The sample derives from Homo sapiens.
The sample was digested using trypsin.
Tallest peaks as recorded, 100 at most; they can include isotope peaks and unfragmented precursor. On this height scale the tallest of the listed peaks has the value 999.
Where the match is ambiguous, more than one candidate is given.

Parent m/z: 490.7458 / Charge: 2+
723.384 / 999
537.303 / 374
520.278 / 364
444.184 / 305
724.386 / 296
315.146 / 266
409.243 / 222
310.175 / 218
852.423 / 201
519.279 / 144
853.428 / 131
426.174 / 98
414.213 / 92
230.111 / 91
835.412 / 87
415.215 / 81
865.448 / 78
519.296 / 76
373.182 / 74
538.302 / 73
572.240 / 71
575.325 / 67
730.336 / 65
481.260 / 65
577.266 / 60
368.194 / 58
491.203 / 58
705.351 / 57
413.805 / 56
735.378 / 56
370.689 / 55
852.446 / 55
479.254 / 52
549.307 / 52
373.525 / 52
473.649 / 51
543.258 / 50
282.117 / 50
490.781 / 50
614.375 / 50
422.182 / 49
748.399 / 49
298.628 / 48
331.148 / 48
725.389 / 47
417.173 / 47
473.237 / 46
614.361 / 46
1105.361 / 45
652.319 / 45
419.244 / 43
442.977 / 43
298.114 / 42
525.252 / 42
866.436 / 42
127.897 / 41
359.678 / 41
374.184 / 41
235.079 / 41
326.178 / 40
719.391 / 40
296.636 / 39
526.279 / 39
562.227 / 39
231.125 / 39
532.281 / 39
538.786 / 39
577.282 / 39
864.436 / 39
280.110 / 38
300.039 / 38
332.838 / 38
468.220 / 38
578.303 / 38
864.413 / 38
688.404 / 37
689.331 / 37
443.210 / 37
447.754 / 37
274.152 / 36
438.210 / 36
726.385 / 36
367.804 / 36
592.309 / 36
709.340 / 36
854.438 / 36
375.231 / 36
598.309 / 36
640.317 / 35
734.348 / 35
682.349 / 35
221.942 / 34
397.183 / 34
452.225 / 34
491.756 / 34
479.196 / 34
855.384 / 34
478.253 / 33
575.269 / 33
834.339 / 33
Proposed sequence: (+57.02)-AEWQVYK (confidence 90%)
Mods: carbamidomethylation on the N-terminus
Molecular formula: C46H65N11O13
Precursor error: +0.7 ppm
Share of listed intensity explained: 51%
Backbone bonds with an ion: 5 of 6
Organism: Homo sapiens
Peaks accounted for: y2 at 310.175; y3 at 409.243; y4 at 537.303; y5 at 723.384; y6 at 852.423; b3 at 444.184; b4 at 572.240; y4-NH3 at 520.278; b3-H2O at 426.174; a2 at 230.111; internal WQ at 315.146; internal WQV at 414.213; internal EWQV at 543.258; y4 isotope at 538.302; y5 isotope at 724.386; y5 2nd isotope at 725.389; y6 isotope at 853.428; y6 2nd isotope at 854.438